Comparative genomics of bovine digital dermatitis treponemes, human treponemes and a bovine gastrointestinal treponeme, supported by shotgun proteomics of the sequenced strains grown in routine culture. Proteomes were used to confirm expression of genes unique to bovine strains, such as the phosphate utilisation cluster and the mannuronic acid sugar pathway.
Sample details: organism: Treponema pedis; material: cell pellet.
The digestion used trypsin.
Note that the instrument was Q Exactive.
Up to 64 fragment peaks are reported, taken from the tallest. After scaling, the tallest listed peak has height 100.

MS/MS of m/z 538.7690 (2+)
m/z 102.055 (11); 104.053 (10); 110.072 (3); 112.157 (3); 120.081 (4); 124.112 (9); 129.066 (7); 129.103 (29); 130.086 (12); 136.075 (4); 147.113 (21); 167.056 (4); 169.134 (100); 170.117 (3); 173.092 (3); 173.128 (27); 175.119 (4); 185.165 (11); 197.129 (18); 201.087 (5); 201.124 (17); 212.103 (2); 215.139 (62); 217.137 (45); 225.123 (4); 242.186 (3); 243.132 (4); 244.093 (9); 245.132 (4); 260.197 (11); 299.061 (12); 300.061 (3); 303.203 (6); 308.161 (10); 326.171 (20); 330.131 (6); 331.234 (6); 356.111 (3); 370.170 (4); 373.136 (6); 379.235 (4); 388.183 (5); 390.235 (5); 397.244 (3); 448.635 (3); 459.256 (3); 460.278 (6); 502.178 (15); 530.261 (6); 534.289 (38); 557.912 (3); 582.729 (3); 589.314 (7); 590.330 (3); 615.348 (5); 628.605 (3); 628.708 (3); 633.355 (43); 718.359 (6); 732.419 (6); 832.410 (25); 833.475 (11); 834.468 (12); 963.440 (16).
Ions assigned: 217.137 = a(2) | 129.103 = y(1)-H2O | 832.410 = y(7) | 147.113 = y(1) | 963.440 = y(8) | 502.178 = NEEE internal | 130.086 = y(1)-NH3 | 260.197 = y(2) | 102.055 = immonium E | 104.053 = immonium M | 589.314 = y(5) | 330.131 = EEA internal | 530.261 = precursor-NH3++ | 460.278 = y(4) | 331.234 = y(3) | 718.359 = y(6) | 373.136 = NEE internal | 245.132 = b(2) | 242.186 = y(2)-H2O
Putative peptide: LMNEEEALK 0.99
Mods: none
Formula: C45H77N11O17S
Calculated mass: 1075.5220 Da
Precursor error: +1.4 ppm
Explained intensity: 32%
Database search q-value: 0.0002
From protein: Phosphohexose mutase (TPE_2214, S6A1H9)
Position in protein: 192-200
Residues whose order the peaks leave open: none
Likely co-fragmented peptide: EITVVGSSGVK, 2+, precursor 538.30. Ions: 243.132 = b(2) | 303.203 = y(3) | 390.235 = y(4) | 534.289 = y(6) | 633.355 = y(7) | 833.475 = y(9)